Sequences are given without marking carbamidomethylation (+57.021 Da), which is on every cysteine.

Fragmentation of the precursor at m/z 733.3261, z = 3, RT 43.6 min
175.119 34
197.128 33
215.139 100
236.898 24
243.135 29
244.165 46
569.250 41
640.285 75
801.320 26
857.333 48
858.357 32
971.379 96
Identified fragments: 175.119 y1; 215.139 a2; 243.135 b2; 569.250 y4; 640.285 y5; 857.333 y7; 971.379 y8
Plausible peptides: {"ELVM[Oxidation]IHCSQLNGCAYCAR": 0.90}
Modifications: oxidation on M4
Chemical formula: C89H144N28O29S4
Precursor mass error: +1.3 ppm
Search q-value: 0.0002
Measured neutral mass: 2196.956 Da

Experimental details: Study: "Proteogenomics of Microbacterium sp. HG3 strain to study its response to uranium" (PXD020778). Origin (species): Microbacterium sp. Digest: trypsin. What were the spectra measured on? Q Exactive HF.